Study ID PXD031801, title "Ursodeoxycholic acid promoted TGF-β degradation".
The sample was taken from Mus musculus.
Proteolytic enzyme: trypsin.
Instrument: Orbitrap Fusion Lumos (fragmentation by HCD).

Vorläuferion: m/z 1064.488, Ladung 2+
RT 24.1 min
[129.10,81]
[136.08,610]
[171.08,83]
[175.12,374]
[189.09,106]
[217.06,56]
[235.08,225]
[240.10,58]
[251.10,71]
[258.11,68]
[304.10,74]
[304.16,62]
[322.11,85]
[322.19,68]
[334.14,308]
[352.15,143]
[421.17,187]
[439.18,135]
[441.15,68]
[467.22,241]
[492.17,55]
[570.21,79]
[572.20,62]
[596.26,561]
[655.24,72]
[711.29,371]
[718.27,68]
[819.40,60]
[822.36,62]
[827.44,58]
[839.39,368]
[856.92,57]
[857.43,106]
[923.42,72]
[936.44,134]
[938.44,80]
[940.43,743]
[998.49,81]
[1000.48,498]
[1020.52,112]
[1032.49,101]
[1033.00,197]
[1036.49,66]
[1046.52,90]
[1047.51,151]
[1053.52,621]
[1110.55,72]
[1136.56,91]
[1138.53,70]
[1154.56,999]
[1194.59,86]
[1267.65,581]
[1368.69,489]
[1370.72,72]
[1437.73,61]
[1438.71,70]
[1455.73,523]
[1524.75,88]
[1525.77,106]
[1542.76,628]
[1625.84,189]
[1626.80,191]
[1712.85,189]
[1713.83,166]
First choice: STYSM[Oxidation]SSTLTLTKDEYER [99%]
Modifications: oxidation on M5 | Elemental formula: C89H142N22O36S | Bonds covered: 16 of 17 | Neutral mass: 2126.961 Da | Peptide ends: one end was not made by the enzyme
Ion assignments:
175.12  y1
304.16  y2
467.22  y3
596.26  y4
711.29  y5
839.39  y6
940.43  y7
1053.52  y8
1154.56  y9
1267.65  y10
1368.69  y11
1455.73  y12
1542.76  y13
189.09  b2
352.15  b3
439.18  b4
822.36  y6-NH3
1036.49  y8-NH3
1136.56  y9-H2O
1438.71  y12-NH3
1524.75  y13-H2O
171.08  b2-H2O
334.14  b3-H2O
421.17  b4-H2O
655.24  b6-H2O
1032.49  prec-CH4SO++
217.06  internal SM[Oxidation]-H2O
235.08  internal SM[Oxidation]
251.10  internal YS
304.10  internal SM[Oxidation]S-H2O
322.11  internal SM[Oxidation]S
136.08  Imm-Y
1033.00  prec-CH4SO++ 13C